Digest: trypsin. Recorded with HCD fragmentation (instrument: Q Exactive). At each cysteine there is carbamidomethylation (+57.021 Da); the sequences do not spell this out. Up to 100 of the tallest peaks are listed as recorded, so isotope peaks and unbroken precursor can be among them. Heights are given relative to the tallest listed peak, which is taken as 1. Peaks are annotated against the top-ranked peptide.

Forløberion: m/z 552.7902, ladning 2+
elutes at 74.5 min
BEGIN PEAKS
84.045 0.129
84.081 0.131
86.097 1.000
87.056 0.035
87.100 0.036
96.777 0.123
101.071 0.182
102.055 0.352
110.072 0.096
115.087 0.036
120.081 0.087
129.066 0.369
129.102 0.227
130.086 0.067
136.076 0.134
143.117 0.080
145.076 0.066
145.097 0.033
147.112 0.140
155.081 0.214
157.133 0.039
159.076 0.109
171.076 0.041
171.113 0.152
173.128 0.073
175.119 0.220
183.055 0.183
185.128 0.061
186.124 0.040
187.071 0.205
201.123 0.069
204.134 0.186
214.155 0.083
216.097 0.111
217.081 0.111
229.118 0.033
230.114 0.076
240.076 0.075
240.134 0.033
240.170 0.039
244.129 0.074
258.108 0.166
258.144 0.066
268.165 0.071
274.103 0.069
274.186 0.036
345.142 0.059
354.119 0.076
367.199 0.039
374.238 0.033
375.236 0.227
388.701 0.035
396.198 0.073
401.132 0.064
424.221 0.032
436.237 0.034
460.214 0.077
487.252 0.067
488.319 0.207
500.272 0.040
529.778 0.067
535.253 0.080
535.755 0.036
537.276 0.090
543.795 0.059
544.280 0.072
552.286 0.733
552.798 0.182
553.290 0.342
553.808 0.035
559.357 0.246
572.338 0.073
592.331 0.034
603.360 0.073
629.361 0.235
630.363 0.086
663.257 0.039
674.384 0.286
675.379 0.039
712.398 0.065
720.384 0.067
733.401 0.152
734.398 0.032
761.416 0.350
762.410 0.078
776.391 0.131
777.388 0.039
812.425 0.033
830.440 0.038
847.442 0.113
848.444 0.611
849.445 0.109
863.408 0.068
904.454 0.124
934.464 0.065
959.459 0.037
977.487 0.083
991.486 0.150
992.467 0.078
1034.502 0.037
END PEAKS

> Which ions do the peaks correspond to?
y1 = 147.11 | y2 = 204.13 | y4 = 374.24 | y6 = 572.34 | y7 = 629.36 | y8 = 776.39 | y8 2+ = 388.70 | y9 = 847.44 | y9 2+ = 424.22 | y10 = 934.46 | y11 = 991.49 | b2 = 171.11 | b3 = 258.14 | y1-H2O = 129.10 | y1-NH3 = 130.09 | y2-H2O = 186.12 | y8-CH4SO = 712.40 | b3-H2O = 240.13 | a2 = 143.12 | p-NH3 2+ = 544.28 | internal-GSA = 216.10 | Imm-K-NH3 = 84.08 | Imm-L/I = 86.10 | Imm-L/I isotope = 87.10 | y7 isotope = 630.36 | y8 isotope = 777.39

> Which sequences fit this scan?
IGSAM[Oxidation]GPTGLGK
Confidence in the match: 99%